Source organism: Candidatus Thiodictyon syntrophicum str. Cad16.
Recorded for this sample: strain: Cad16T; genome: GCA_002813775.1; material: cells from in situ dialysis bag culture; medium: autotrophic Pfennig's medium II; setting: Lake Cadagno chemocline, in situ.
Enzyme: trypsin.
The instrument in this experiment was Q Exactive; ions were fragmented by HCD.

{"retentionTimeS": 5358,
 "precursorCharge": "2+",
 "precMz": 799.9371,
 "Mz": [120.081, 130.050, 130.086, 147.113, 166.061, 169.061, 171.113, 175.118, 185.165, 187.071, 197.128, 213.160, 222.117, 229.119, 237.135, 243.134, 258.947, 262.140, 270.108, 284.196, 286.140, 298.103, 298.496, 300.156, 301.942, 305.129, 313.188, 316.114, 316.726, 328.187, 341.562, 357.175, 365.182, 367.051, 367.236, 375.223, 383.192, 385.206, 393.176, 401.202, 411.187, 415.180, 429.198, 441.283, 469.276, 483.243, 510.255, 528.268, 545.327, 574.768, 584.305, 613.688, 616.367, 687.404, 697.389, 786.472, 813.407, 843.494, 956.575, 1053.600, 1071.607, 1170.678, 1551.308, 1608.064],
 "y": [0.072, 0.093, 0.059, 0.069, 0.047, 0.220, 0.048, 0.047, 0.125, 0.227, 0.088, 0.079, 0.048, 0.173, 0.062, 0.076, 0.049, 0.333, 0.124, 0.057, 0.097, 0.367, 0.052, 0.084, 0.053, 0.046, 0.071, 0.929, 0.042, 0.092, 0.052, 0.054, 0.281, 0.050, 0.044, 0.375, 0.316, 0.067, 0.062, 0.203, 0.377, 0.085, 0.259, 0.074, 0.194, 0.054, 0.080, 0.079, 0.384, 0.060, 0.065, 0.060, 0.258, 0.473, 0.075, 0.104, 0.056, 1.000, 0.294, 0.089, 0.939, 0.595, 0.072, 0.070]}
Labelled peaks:
* 130.09 = y1-NH3
* 147.11 = y1
* 169.06 = b2-H2O
* 171.11 = internal-LG
* 185.17 = internal-IV-CO
* 187.07 = b2
* 213.16 = internal-IV
* 229.12 = internal-DL
* 243.13 = internal-EI
* 262.14 = y2
* 284.20 = internal-GII
* 286.14 = internal-DLG
* 298.10 = b3-H2O
* 300.16 = internal-GEI
* 313.19 = internal-AAGI
* 316.11 = b3
* 328.19 = internal-IVD
* 375.22 = y3
* 385.21 = internal-VDLG
* 401.20 = a4
* 411.19 = b4-H2O
* 429.20 = b4
* 510.26 = b5-H2O
* 528.27 = b5
* 545.33 = y5
* 616.37 = y6
* 687.40 = y7
* 786.47 = y8
* 813.41 = b8
* 843.49 = y9
* 956.58 = y10
* 1053.60 = y11-H2O
* 1071.61 = y11
* 1170.68 = y12
Candidate peptides:
1) EGEIVDLGVAAGIIDK, 99%
PTMs: none | Matched intensity: 78% | Cleavages seen: 13 of 15 | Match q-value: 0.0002 | Protein: Protein RecA (recA, A0A2K8UFW0) | Protein's organism: Candidatus Thiodictyon | Observed mass: 1597.860 Da | Residues whose order the peaks leave open: E1-G2, G12-I13